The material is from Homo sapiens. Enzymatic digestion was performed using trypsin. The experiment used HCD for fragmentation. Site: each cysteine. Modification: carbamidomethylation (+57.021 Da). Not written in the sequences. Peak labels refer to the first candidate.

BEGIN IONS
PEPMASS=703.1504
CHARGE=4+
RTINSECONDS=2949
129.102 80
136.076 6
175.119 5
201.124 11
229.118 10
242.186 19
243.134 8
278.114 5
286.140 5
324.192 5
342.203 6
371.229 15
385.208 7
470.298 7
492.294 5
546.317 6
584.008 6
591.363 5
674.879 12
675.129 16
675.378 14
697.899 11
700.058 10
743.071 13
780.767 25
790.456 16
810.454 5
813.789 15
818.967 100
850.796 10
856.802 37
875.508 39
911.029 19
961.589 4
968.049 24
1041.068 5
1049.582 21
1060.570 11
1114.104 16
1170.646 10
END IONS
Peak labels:
| m/z | ion |
|---|---|
| 175.119 | y1 |
| 492.294 | y4 |
| 591.363 | y5 |
| 961.589 | y9 |
| 697.899 | y12++ |
| 790.456 | y14++ |
| 818.967 | y15++ |
| 546.317 | y15+++ |
| 875.508 | y16++ |
| 584.008 | y16+++ |
| 911.029 | y17++ |
| 968.049 | y18++ |
| 1049.582 | y19++ |
| 700.058 | y19+++ |
| 1114.104 | y20++ |
| 743.071 | y20+++ |
| 1170.646 | y21++ |
| 780.767 | y21+++ |
| 813.789 | y22+++ |
| 856.802 | y23+++ |
| 674.879 | y24++++ |
| 242.186 | b2 |
| 371.229 | b3 |
| 470.298 | b4 |
| 1060.570 | b9 |
| 810.454 | y15-NH3++ |
| 1041.068 | y19-NH3++ |
| 201.124 | int TV |
| 229.118 | int EV |
| 243.134 | int LE |
| 278.114 | int YN |
| 324.192 | int EVL-H2O |
| 342.203 | int EVL |
| 136.076 | Imm-Y |
| 675.129 | y24++++ isotope |
| 675.378 | y24++++ 2nd isotope |
Top hit: LKEVLEYNAIGGKYNRGLTVVVAFR (0.99)
Mods: none; Theoretical neutral mass: 2808.5650 Da; Share of listed intensity explained: 84%; Cleavages seen: 16 of 24; Source protein: Farnesyl pyrophosphate synthase (FDPS, P14324); Organism: Homo sapiens; Neutral mass: 2808.572 Da; Order not shown by the fragments: G12-K13, Y14-R16, G17-V20, V22-F24